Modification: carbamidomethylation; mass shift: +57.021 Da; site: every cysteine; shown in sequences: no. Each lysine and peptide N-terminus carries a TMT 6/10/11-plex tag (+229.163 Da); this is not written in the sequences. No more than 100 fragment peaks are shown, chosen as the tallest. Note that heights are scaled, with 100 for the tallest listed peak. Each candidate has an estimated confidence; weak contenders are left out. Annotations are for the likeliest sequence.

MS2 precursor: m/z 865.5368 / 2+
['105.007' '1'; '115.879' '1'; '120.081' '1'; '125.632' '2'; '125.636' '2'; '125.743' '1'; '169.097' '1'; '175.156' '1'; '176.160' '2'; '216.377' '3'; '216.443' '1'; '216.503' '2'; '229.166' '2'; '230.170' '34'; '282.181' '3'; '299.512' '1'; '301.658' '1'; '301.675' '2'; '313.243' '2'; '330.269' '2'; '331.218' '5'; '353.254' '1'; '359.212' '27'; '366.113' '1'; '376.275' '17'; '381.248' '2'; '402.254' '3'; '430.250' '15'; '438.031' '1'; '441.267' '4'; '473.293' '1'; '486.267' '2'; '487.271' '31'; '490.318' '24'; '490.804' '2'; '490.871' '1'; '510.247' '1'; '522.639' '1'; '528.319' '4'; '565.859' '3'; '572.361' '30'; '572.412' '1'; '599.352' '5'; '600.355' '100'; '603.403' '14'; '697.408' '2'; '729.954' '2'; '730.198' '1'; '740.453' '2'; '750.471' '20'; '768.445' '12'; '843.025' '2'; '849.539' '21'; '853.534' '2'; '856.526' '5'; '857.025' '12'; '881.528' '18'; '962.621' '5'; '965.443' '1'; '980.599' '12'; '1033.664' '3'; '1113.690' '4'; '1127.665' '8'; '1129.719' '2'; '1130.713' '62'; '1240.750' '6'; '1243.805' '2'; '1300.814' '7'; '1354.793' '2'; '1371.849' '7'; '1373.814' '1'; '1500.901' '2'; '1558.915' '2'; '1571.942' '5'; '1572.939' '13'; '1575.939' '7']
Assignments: imm. F (120.08) | int(PA) (169.10) | tag ion (230.17) | int(LPA) (282.18) | a1 (331.22) | b1 (359.21) | y1 (376.28) | int(PAIV) (381.25) | a2 (402.25) | b2 (430.25) | y2-NH3 (473.29) | b3 (487.27) | y2 (490.32) | int(PAIVF) (528.32) | y8++ (565.86) | a4 (572.36) | b4 (600.36) | y3 (603.40) | b5 (697.41) | a6 (740.45) | y4 (750.47) | b6 (768.45) | y5 (849.54) | a7 (853.53) | parent-H2O++ (856.53) | parent-NH3++ (857.03) | b7 (881.53) | y6 (962.62) | b8 (980.60) | y7 (1033.66) | y8-NH3 (1113.69) | b9 (1127.67) | y8 (1130.71) | b10 (1240.75) | y9 (1243.81) | y10 (1300.81) | b11 (1354.79) | y11 (1371.85)
Plausible peptides:
  EAGLPAIVFINK - 99%
Modifications: only the fixed ones | Monoisotopic mass: 1729.0544 Da | Protein match: Elongation factor G (fusA, A0A6P1ZPD8) | Position in protein: 123-134 | Neutral mass: 1729.059 Da

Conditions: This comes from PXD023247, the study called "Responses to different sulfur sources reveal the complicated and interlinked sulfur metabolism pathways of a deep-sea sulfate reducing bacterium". The specimen is from Oceanidesulfovibrio marinus. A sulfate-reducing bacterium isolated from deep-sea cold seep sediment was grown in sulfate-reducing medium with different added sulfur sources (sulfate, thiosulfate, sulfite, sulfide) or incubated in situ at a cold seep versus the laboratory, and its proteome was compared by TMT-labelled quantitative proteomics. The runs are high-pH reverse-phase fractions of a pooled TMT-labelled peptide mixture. Experimental condition: run type: fraction series; strain: CS1; material: cells. The protease used was trypsin. Setup: Q Exactive Plus, HCD.